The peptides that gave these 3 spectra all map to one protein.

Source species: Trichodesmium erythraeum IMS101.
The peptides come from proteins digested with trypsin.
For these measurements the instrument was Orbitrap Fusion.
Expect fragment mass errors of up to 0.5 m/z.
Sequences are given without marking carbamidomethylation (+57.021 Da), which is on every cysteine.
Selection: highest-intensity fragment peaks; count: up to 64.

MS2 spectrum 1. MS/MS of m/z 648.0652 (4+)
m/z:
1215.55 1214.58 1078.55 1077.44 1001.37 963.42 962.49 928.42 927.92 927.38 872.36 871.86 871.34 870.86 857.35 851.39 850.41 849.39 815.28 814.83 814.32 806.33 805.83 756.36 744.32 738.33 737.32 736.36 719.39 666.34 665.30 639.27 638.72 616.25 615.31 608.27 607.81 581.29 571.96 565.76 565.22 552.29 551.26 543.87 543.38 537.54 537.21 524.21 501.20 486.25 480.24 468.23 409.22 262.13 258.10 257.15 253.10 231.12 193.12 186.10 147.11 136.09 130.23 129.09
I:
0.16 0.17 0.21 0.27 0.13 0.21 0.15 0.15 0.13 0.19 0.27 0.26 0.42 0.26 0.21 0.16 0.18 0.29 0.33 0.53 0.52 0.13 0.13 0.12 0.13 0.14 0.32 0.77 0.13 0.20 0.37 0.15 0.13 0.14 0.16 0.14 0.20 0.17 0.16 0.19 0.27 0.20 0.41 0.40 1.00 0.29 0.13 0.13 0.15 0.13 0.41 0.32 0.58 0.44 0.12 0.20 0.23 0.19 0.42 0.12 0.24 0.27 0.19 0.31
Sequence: GYKHEEGAEQFVHDLIANAAFDK
Certainty: 99%
Fragment ions: 543.38 b14+++, 736.36 y7, 409.22 y3, 814.83 b14++, 262.13 y2, 871.34 b15++, 193.12 a2, 480.24 y4, 551.26 y5, 665.30 y6, 737.32 y7 M+1, 468.23 b4-H2O, 129.09 y1-H2O, 849.39 y8, 565.22 b10++, 136.09 immonium Y, 1077.44 y10, 147.11 y1, 963.42 b17++, 1078.55 y10 M+1, 607.81 y11++, 666.34 y6 M+1, 552.29 y5 M+1, 927.38 b16++, 850.41 y8 M+1, 1214.58 y11, 615.31 b5, 1215.55 y11 M+1, 639.27 b11++, 962.49 y9, 501.20 b9++, 1001.37 b9, 486.25 b4, 744.32 b6

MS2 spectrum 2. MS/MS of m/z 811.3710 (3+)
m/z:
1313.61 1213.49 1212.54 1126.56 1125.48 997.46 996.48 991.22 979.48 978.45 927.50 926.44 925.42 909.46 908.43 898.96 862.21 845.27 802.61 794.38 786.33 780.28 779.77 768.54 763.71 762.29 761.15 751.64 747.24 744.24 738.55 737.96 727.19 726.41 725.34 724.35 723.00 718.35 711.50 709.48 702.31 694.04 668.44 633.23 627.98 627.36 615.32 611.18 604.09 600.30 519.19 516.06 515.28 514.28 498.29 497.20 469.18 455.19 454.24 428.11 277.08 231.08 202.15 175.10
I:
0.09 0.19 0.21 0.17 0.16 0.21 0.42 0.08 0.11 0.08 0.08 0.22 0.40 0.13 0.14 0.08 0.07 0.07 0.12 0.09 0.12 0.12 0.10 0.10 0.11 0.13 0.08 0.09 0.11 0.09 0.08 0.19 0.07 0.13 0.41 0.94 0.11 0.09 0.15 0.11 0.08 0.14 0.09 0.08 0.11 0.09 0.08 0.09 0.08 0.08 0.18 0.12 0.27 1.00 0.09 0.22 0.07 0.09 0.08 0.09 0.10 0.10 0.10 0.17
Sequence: M[+15.9949]ENQNQTEQTSEANSPIPLER
Certainty: 99%
Fragment ions: 514.28 y4, 724.35 y6, 996.48 y9, 725.34 y6 M+1, 925.42 y8, 515.28 y4 M+1, 497.20 y4-NH3, 926.44 y8 M+1, 997.46 y9 M+1, 1212.54 y11, 1213.49 y11 M+1, 519.19 b4, 175.10 y1, 1125.48 y10, 908.43 y8-NH3, 786.33 y14++, 979.48 y9-NH3, 277.08 b2, 498.29 y4-NH3 M+1, 744.24 b6-NH3, 611.18 b10++, 1313.61 y12, 627.36 y5, 794.38 y7-NH3, 978.45 y9-H2O, 991.22 b8, 454.24 y8-H2O++, 761.15 b6, 633.23 b5, 845.27 b7-NH3, 862.21 b7

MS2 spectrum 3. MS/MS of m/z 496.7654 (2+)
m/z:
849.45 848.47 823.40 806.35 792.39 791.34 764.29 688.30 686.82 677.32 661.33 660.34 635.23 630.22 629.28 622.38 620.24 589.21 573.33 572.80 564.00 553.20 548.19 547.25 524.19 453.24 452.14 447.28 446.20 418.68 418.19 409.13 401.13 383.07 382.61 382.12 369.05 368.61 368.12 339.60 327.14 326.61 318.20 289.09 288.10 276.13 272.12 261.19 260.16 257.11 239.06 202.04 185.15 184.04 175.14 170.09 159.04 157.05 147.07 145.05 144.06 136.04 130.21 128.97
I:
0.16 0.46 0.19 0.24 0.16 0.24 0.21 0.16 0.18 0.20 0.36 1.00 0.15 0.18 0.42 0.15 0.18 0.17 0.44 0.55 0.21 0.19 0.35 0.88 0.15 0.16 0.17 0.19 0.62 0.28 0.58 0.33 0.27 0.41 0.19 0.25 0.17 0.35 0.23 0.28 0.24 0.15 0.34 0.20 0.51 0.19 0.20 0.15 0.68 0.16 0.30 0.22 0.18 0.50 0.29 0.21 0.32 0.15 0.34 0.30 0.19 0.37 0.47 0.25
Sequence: GSGMLTWLK
Certainty: 99%
Fragment ions: 660.34 y5, 547.25 y4, 260.16 y2, 446.20 y3 or b5, 184.04 b3-H2O, 848.47 y7, 661.33 y5 M+1, 548.19 y4 M+1, 147.07 y1, 159.04 immonium W, 145.05 b2, 791.34 y6, 202.04 b3, 849.45 y7 M+1

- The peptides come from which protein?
  dTDP-6-deoxy-L-hexose 3-O-methyltransferase (Tery_3108, Q10ZT3).

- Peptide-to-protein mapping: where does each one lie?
  MENQNQTEQTSEANSPIPLER (1-21), GSGMLTWLK (73-81), GYKHEEGAEQFVHDLIANAAFDK (125-147).

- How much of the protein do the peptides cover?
  They cover 21% of the protein, 53 of its 252 residues.